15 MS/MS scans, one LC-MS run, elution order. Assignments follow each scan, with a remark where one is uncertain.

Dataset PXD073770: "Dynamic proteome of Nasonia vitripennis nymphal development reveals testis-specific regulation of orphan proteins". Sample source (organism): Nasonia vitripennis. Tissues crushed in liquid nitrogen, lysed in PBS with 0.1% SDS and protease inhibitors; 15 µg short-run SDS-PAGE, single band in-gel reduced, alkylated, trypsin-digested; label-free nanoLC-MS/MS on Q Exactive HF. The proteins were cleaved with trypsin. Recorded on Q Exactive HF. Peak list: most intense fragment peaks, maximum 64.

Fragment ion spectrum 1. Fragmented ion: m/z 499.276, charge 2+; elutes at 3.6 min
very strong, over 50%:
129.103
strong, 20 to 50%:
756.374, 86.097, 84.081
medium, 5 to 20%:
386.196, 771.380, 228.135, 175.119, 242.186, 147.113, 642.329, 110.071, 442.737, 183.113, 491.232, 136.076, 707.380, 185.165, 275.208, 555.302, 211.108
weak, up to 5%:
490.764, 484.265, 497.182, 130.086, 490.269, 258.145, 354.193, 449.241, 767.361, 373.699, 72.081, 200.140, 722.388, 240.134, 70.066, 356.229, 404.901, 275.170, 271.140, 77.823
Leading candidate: LKNSAATHR [80%]; else none of these [20%]
Peaks accounted for:
| m/z | ion |
|---|---|
| 175.119 | y1 |
| 484.265 | y4 |
| 555.302 | y5 |
| 642.329 | y6 |
| 756.374 | y7 |
| 442.737 | y8++ |
| 242.186 | b2 |
| 356.229 | b3 |
| 490.269 | parent-H2O++ |
| 490.764 | parent-NH3++ |
| 84.081 | imm. K-NH3 |
| 86.097 | imm. L/I |
| 110.071 | imm. H |

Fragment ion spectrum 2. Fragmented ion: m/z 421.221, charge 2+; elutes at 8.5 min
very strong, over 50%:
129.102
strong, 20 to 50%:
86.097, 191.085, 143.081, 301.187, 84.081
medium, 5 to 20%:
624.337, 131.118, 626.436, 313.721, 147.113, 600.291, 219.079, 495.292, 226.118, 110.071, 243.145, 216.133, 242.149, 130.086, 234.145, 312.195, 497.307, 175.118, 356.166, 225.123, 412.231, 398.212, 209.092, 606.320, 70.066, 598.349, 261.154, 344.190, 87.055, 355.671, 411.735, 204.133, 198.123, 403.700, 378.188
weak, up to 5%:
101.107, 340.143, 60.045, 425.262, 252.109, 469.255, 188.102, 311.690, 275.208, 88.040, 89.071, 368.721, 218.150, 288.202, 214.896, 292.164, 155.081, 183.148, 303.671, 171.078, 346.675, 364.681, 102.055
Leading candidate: LQMAHNK [95%]
Intensity explained: 43%
Source protein: Uncharacterized protein (A0A7M7QQB5)
Order taken from the database: none
Peaks accounted for:
| m/z | ion |
|---|---|
| 147.113 | y1 |
| 261.154 | y2 |
| 398.212 | y3 |
| 469.255 | y4 |
| 600.291 | y5 |
| 364.681 | y6++ |
| 242.149 | b2 |
| 129.102 | y1-H2O |
| 130.086 | y1-NH3 |
| 243.145 | y2-H2O |
| 225.123 | b2-NH3 |
| 356.166 | b3-NH3 |
| 340.143 | internal MAH |
| 84.081 | imm. K-NH3 |
| 86.097 | imm. L/I |
| 87.055 | imm. N |
| 101.107 | imm. K |
| 110.071 | imm. H |

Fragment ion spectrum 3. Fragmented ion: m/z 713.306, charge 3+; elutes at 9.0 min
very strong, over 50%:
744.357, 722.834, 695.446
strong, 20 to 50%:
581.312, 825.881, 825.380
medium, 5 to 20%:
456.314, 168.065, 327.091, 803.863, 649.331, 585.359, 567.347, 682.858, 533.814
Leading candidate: YGC(cam)NWC(cam)LHPGEYHGIM(ox)K [40%]; else none of these [60%]
Peaks accounted for:
| m/z | ion |
|---|---|
| 649.331 | y11++ |

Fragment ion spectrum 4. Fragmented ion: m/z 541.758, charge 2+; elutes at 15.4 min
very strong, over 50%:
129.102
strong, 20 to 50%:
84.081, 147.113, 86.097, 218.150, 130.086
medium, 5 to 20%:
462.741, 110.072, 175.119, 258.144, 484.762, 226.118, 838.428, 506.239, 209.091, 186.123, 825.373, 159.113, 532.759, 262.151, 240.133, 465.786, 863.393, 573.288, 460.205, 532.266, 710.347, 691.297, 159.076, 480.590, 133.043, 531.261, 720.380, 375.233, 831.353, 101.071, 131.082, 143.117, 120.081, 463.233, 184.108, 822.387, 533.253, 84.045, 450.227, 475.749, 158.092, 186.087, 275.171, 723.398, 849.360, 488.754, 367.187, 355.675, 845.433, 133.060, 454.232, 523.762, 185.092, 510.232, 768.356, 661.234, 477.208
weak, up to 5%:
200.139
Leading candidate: KEGESDVYR [60%]; else EKDASANYGK [10%]; else none of these [30%]
Another sequence also explains some of the peaks.
Peaks accounted for for the leading candidate:
| m/z | ion |
|---|---|
| 175.119 | y1 |
| 768.356 | y6 |
| 825.373 | y7 |
| 258.144 | b2 |
| 158.092 | y1-NH3 |
| 240.133 | b2-H2O |
| 532.759 | parent-H2O++ |
| 533.253 | parent-NH3++ |
| 84.045 | imm. E-H2O |
| 84.081 | imm. K-NH3 |

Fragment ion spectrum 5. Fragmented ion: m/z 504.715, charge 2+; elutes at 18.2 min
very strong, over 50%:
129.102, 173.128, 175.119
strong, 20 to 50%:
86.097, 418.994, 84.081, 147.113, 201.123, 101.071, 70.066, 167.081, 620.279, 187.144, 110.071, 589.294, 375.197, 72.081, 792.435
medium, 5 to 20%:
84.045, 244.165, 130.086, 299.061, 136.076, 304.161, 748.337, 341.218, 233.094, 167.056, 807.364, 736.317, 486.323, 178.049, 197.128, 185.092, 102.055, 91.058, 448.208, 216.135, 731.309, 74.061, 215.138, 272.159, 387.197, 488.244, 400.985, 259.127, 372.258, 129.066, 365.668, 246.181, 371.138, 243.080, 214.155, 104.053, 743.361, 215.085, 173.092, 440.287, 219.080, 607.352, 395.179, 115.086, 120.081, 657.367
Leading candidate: EMQNMAER [90%]
Intensity explained: 22%
Source protein: Ryanodine receptor (A0A7M7T6K6)
Order taken from the database: E1-M2, N4-M5
Peaks accounted for:
| m/z | ion |
|---|---|
| 175.119 | y1 |
| 304.161 | y2 |
| 375.197 | y3 |
| 620.279 | y5 |
| 748.337 | y6 |
| 731.309 | y6-NH3 |
| 365.668 | y6-H2O++ |
| 243.080 | b2-H2O |
| 371.138 | b3-H2O |
| 102.055 | a1 |
| 233.094 | a2 |
| 84.045 | imm. E-H2O |
| 101.071 | imm. Q |
| 104.053 | imm. M |

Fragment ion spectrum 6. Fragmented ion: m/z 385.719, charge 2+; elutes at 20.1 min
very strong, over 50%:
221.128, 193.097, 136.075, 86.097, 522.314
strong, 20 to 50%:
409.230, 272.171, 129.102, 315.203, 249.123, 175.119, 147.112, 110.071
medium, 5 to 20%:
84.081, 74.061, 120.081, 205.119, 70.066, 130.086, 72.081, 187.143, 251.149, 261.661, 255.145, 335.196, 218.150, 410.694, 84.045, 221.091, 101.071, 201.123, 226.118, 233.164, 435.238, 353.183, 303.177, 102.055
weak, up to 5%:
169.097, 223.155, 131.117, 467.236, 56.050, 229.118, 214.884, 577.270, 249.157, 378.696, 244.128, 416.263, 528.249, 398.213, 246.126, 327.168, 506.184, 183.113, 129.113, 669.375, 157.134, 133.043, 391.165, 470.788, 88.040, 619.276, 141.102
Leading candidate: none found

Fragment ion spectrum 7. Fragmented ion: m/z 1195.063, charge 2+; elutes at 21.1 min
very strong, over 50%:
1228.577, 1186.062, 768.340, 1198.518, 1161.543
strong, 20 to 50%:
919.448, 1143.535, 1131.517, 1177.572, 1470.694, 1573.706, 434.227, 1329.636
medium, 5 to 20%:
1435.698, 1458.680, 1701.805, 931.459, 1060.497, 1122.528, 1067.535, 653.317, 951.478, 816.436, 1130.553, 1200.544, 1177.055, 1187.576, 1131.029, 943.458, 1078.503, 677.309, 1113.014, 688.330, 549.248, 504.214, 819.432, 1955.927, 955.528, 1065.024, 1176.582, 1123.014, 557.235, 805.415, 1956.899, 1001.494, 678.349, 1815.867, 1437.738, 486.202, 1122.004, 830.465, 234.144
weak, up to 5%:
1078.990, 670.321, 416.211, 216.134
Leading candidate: no peptide assigned

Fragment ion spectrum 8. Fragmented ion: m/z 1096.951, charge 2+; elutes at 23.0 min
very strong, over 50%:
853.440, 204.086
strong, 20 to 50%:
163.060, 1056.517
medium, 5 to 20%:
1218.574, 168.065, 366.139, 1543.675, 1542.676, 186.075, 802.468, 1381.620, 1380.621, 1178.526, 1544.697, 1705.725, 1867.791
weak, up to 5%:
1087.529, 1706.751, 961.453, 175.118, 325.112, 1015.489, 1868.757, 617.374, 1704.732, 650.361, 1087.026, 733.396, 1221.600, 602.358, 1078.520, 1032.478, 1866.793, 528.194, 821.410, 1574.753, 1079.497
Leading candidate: not identified

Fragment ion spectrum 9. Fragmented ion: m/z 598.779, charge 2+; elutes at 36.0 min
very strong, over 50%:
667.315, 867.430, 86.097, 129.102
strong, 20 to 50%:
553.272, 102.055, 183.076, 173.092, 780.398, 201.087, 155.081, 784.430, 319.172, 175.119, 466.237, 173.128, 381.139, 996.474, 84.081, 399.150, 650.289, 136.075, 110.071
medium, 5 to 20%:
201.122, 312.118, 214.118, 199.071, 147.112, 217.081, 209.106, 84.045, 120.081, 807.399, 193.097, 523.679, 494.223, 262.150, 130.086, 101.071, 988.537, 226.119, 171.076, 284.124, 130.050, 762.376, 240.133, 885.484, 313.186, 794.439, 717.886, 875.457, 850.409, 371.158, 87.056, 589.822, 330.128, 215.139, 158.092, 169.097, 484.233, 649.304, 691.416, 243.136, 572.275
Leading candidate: no peptide assigned

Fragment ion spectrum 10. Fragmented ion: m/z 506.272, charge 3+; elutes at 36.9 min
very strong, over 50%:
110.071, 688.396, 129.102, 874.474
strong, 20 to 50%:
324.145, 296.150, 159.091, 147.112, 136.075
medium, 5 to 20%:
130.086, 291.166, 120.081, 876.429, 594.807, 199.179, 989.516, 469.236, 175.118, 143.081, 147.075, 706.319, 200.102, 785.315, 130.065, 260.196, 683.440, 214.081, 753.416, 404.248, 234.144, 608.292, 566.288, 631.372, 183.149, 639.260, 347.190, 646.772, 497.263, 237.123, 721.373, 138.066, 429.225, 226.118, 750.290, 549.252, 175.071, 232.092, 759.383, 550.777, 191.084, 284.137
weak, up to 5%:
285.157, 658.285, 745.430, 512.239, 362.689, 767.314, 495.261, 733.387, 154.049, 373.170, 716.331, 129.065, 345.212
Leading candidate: no reliable match
Part of the spectrum fits: HWGGGLLGSK/2 at m/z 506.27, with y1 147.112, y2 234.144, y3 291.166, b2 324.145, y4 404.248, b6 608.292, y8 688.396, y9 874.474

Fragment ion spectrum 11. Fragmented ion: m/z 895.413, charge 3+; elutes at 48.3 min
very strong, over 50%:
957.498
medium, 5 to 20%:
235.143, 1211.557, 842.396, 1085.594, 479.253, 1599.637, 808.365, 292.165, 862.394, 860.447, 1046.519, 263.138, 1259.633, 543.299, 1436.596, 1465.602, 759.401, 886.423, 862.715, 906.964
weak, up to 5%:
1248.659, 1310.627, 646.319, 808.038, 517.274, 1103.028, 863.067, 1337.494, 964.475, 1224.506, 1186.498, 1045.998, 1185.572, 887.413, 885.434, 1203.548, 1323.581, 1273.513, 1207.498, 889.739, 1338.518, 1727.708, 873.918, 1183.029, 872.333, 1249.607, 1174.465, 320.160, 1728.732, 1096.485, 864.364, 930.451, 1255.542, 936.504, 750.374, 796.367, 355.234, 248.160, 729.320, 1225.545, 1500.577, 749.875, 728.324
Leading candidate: not identified

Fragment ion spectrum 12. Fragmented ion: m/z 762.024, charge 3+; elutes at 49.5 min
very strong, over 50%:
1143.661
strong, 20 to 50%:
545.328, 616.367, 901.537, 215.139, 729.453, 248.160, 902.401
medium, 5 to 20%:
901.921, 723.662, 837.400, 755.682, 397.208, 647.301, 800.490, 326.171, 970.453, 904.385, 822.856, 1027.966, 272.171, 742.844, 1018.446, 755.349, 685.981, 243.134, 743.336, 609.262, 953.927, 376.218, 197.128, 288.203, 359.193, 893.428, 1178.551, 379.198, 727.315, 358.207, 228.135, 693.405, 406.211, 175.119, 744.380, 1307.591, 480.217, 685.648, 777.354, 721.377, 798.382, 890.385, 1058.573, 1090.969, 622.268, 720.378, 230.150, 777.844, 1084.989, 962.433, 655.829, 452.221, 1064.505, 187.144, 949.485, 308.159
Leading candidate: unknown

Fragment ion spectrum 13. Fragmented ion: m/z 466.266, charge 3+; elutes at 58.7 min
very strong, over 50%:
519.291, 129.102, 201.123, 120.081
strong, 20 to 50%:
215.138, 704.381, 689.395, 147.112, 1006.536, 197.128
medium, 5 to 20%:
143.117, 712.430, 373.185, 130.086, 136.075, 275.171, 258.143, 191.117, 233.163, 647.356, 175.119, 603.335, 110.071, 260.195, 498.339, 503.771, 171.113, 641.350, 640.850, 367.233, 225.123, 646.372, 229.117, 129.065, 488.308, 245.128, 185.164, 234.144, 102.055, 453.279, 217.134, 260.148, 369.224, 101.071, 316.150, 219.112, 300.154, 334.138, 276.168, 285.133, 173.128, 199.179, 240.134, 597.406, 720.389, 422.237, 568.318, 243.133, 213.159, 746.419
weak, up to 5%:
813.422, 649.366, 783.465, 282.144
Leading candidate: no reliable match

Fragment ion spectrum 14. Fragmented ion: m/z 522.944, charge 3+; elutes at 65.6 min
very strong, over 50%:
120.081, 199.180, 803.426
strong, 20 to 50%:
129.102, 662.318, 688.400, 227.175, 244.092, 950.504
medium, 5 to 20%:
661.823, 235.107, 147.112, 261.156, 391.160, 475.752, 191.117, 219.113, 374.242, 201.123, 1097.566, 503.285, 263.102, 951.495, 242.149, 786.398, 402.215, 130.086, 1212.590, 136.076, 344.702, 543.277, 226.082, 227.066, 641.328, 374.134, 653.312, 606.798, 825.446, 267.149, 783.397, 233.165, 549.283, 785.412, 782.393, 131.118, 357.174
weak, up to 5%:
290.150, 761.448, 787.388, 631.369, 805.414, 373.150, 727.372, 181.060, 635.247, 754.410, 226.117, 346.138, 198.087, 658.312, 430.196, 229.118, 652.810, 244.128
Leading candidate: no peptide assigned

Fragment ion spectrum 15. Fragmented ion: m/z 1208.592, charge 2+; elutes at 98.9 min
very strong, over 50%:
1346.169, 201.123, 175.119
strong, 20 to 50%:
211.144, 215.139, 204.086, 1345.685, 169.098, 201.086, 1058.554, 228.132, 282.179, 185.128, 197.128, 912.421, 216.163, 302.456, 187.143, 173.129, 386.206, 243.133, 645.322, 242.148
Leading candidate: unknown